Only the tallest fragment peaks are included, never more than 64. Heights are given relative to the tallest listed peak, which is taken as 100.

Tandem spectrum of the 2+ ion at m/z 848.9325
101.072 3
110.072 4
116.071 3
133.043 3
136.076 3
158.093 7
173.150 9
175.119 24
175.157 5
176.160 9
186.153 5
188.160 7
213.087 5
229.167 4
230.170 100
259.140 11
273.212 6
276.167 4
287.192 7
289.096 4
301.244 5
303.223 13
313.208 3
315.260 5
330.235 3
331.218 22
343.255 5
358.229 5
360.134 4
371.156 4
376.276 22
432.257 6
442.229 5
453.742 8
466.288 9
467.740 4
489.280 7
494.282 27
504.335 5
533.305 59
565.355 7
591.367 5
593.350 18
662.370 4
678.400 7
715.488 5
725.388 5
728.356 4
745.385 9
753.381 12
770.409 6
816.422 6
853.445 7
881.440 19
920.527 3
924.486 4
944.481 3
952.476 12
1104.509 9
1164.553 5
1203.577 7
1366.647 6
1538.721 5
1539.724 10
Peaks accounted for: 101.072 [Q immonium] | 133.043 [C(cam) immonium] | 136.076 [Y immonium] | 158.093 [y1-NH3] | 175.119 [y1] | 213.087 [PD internal] | 230.170 [cleaved tag] | 259.140 [y2-NH3] | 276.167 [y2] | 289.096 [C[Carbamidomethyl]Q internal] | 303.223 [a1] | 331.218 [b1] | 360.134 [C[Carbamidomethyl]QA internal] | 371.156 [PDTG internal] | 432.257 [y4] | 466.288 [a2] | 494.282 [b2] | 533.305 [y5] | 565.355 [a3] | 593.350 [b3] | 725.388 [a4] | 728.356 [y7-NH3] | 745.385 [y7] | 753.381 [b4] | 816.422 [y8] | 853.445 [a5] | 881.440 [b5] | 924.486 [a6] | 944.481 [y9] | 952.476 [b6] | 1104.509 [y10] | 1164.553 [b8] | 1203.577 [y11] | 1366.647 [y12]
Assignment: [TMT6plex]-TYVC[Carbamidomethyl]QAPDTGVTR - 99%
PTMs: a TMT 6/10/11-plex tag on the N-terminus and carbamidomethylation on C4; Formula: C69[13C]4H118N19[15N]O24S; Error: +3.0 ppm; Explained intensity: 71%; Bond coverage: 10 of 12; Protein: Obscurin (Obscn, A2AAJ9); Protein positions: 7292-7304; Organism: Mus musculus; Measured neutral mass: 1695.850 Da

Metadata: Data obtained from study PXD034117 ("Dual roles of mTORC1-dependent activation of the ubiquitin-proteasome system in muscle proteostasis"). Organism(s): Mus musculus. Sample conditions: material: skeletal muscle. The proteins had been digested by trypsin. Instrument used: Q Exactive HF.